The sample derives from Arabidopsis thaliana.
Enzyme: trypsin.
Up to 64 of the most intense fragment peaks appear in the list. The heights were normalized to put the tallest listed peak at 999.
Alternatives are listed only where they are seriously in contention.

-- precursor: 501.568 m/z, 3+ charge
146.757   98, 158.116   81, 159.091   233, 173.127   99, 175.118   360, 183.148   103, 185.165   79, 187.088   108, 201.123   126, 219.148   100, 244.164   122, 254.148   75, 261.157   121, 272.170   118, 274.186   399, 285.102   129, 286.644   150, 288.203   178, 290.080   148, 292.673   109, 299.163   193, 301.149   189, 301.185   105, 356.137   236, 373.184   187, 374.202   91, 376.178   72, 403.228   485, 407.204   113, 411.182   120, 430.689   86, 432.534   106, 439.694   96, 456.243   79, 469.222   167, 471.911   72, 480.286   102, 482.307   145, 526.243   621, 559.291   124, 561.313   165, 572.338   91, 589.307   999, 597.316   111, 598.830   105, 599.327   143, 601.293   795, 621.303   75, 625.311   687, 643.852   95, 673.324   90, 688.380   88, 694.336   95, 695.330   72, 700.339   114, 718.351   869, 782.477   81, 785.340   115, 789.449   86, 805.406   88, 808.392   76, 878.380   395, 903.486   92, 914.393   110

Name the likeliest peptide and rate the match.
  M[Oxidation]HALGVC[Carbamidomethyl]EWEVR [confident, 99%]

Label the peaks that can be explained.
159.09 immonium W; 175.12 y1+; 274.19 y2+; 285.10 b2+; 286.64 y4-NH3++; 290.08 internal C[Carbamidomethyl]E; 356.14 b3+; 403.23 y3+; 430.69 y6-H2O++; 439.69 y6++; 469.22 b4+; 526.24 b5+; 561.31 b6-CH4SO+; 589.31 y4+; 597.32 a6+; 625.31 b6+; 700.34 y5-H2O+; 718.35 y5+; 785.34 b7+; 878.38 y6+

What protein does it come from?
Acetyl-CoA carboxylase 2 (ACC2, F4I1L3), residues 1522 to 1533; number of other genes with the same peptide: 4.

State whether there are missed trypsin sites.
No missed cleavages.

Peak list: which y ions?
y1, y2, y3, y4, y5 and y6.

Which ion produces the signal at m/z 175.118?
m/z: 175.118 | Ion: y1+ | Description: the last residue (R), charge 1+